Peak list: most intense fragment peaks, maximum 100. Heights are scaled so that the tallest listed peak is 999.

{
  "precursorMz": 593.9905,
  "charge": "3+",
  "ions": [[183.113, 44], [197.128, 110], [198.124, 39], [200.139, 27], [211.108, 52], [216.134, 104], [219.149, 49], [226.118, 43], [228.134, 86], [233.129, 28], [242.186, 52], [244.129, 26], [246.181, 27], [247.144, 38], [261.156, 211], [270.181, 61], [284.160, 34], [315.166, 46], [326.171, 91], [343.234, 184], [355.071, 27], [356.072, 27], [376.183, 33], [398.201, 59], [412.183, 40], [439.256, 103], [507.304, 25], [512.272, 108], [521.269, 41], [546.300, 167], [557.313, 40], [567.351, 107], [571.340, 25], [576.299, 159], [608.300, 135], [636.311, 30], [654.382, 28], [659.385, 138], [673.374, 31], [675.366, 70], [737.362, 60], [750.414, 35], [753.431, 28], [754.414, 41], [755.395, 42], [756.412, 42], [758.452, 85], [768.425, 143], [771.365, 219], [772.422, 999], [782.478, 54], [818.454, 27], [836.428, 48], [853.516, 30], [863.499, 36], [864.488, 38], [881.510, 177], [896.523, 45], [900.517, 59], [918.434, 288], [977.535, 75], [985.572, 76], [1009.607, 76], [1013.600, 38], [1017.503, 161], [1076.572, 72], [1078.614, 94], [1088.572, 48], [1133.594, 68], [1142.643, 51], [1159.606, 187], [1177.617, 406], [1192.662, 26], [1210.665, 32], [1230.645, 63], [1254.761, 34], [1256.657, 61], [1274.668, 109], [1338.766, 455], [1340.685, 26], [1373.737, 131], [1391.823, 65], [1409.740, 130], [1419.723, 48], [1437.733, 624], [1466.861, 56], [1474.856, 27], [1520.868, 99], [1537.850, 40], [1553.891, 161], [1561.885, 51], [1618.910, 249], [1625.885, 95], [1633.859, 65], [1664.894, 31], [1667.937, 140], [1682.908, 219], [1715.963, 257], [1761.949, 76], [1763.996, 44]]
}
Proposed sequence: PGSM[+15.9949]HLRPIATPYPVK
Confidence: 0.99
Modifications: oxidation on M4 | Formula: C81H130N22O21S | Calculated monoisotopic mass: 1778.9502 Da | Precursor error: -0.3 ppm | Matched intensity: 30% | Bond coverage: 12 of 15 | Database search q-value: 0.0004 | Neutral mass: 1778.950 Da
Identified fragments: {"y2": 246.181, "y3": 343.234, "y9": 985.572, "y10 2+": 571.340, "y11": 1254.761, "y12": 1391.823, "y14": 1625.885, "y15": 1682.908, "b7 2+": 398.201, "b10": 1076.572, "b11": 1177.617, "b12": 1274.668, "b13": 1437.733, "b15": 1633.859, "y13-CH4SO": 1474.856, "y14-CH4SO": 1561.885, "y15-CH4SO": 1618.910, "y15-H2O": 1664.894, "b11-H2O": 1159.606, "b12-CH4SO": 1210.665, "b12-H2O": 1256.657, "b13-CH4SO": 1373.737, "b13-H2O": 1419.723, "a13": 1409.740}

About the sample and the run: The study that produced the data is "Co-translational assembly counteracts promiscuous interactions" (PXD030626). Taxon: Saccharomyces cerevisiae. Experimental condition: material: affinity pull-down eluate. Digestion was done with trypsin. The data come from Orbitrap Fusion Lumos. Fragments with a clear isotope pattern were recalculated as singly charged ions.